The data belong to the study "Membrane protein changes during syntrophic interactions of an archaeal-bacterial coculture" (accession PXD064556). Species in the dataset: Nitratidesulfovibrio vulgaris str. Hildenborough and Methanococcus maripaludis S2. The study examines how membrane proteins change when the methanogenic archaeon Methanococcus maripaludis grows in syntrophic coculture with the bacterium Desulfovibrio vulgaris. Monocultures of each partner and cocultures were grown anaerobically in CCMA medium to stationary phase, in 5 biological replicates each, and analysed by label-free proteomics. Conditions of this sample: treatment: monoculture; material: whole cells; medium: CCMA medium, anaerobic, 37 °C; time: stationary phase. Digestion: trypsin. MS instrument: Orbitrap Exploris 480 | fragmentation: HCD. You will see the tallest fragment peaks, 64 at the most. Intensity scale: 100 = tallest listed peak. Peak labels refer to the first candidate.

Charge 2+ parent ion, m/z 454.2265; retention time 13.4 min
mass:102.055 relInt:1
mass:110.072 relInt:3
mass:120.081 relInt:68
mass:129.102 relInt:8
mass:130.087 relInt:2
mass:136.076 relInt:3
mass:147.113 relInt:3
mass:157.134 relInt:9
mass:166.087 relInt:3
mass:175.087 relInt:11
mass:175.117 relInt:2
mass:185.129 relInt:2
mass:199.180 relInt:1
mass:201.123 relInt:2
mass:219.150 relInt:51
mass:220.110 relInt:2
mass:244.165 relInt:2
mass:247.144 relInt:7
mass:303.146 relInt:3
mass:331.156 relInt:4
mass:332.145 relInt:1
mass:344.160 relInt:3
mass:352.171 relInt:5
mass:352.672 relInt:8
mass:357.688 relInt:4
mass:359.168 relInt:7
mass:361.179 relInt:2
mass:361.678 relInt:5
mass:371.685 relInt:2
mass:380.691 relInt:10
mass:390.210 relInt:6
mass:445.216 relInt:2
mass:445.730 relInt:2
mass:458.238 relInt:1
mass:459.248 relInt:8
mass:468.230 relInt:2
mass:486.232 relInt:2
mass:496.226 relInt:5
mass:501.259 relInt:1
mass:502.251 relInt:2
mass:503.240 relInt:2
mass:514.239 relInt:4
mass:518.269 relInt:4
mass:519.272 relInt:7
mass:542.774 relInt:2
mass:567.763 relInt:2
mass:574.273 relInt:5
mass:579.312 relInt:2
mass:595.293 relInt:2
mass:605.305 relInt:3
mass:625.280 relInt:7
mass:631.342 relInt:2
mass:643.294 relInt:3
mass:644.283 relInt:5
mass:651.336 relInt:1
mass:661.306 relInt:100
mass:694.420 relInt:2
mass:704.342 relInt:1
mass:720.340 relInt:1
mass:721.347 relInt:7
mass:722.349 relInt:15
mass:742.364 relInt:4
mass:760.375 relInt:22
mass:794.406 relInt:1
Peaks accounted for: {"166.087": "y1 +F", "303.146": "y2 +H", "459.248": "y3 +R", "574.273": "y4 +D", "661.306": "y5 +S", "331.156": "y5²⁺", "760.375": "y6 +V", "380.691": "y6²⁺", "247.144": "b2 +FV", "605.305": "b5 +SDR", "742.364": "b6 +H", "371.685": "b6²⁺", "643.294": "y5-H2O", "644.283": "y5-NH3", "219.150": "a2", "445.216": "p-H2O²⁺", "359.168": "internal SDR", "458.238": "internal VSDR", "496.226": "internal SDRH", "110.072": "imm H", "120.081": "imm F"}
Sequences that fit: {"FVSDRHF": 0.99}
Mods: none
Precursor error: +4.0 ppm
Source protein: Diaminopimelate epimerase (dapF, Q6LYS1)
Position in protein: 32-38
Species: Methanococcus maripaludis
Cleavage: one end was not made by the enzyme
Residues whose order the peaks leave open: none